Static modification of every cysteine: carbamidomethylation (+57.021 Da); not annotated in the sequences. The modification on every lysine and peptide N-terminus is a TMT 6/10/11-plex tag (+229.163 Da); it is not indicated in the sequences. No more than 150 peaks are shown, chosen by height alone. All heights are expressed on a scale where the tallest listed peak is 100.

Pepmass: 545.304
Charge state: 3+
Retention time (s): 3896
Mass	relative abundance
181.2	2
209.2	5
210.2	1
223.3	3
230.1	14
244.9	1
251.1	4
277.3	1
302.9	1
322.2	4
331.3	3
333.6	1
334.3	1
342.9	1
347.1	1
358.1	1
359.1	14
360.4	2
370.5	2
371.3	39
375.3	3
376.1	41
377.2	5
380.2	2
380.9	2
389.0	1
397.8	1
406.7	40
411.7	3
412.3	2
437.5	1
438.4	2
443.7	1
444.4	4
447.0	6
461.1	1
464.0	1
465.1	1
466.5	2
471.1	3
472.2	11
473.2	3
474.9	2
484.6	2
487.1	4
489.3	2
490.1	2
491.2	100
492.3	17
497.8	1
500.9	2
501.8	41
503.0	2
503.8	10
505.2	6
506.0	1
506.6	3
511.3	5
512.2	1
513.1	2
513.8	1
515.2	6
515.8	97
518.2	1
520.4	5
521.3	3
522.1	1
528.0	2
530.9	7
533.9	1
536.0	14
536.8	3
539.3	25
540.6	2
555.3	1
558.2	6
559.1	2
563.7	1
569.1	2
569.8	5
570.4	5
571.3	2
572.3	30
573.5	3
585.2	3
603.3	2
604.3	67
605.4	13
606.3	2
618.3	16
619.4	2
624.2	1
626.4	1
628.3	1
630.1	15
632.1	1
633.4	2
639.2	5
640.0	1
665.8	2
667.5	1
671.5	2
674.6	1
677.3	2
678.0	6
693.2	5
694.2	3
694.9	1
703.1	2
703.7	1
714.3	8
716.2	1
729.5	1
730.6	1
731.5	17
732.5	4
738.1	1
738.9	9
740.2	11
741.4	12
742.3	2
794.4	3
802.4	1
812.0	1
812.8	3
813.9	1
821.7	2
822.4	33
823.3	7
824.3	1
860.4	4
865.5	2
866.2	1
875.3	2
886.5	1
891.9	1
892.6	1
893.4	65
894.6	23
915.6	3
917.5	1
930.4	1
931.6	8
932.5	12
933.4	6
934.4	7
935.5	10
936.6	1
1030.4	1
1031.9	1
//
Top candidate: GTTGFEAHIDK [near certain]
Modifications: only the fixed ones; Formula: C67[13C]8H118N16[15N]2O22; Theoretical neutral mass: 1632.8877 Da; Backbone bonds with an ion: 7 of 10; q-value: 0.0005; From protein: Glutamate decarboxylase 2 (Gad2, P48320); Precursor neutral mass: 1632.890 Da
Matched peaks: 376.1: y1+, 491.2: y2+, 604.3: y3+, 741.4: y4+, 371.3: y4++, 406.7: y5++, 489.3: b3+, 693.2: b5+, 822.4: b6+, 411.7: b6++, 893.4: b7+, 515.8: b8++, 572.3: b9++, 630.1: b10++, 472.2: b3-NH3+, 539.3: parent-H2O+++, 377.2: y1+ isotope, 492.3: y2+ isotope, 605.4: y3+ isotope, 694.2: b5+ isotope, 742.3: y4+ isotope, 823.3: b6+ isotope

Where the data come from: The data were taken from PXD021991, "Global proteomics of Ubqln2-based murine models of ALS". Species in the dataset: Homo sapiens and Mus musculus. The sample: material: hippocampus; tmt channels: Ubqln2 knockout and wild type littermates mixed; method: TMT10-plex SPS-MS3, Orbitrap Fusion; fraction: 4. Proteins were digested with trypsin. Which fragmentation method? CID. Fragment masses are of low resolution, good to about 0.5 m/z.